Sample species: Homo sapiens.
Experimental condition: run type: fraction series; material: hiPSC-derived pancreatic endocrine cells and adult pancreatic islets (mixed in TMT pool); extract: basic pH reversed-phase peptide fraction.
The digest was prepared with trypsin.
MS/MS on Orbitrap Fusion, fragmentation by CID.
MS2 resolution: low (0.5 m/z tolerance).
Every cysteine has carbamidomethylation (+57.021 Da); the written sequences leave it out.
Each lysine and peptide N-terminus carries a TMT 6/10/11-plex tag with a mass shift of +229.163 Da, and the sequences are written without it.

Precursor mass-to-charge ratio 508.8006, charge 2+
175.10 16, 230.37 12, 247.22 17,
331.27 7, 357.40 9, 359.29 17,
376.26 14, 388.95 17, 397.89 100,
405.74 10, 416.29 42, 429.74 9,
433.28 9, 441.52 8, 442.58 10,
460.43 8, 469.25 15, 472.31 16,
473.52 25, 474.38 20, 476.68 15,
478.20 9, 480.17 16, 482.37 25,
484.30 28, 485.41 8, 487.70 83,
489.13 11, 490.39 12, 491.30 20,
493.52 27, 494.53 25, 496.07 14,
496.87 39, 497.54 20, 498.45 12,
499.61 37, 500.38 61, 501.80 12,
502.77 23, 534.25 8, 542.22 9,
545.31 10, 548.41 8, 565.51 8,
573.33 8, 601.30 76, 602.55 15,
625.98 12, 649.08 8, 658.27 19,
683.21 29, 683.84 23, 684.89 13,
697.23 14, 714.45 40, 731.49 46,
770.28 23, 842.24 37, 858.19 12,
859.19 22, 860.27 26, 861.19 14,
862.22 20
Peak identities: y_1 +R (175.10), y_4 +IAL (472.31), y_5 +E (601.30), b_2 +EG (416.29), b_3 +E (545.31), b_6 +IAL (842.24), a_1 (331.27), y_3 or b_1 (359.29), y_6 or b_4 (658.27), parent-H2O²⁺ (499.61)
Ranking:
1. EGEIALR | low, 55%
2. ELADLAR | very low, 20%
3. EGIVVDR | very low, 15%
More than one peptide fits the precursor and some of the fragments.
Precursor neutral mass: 1015.587 Da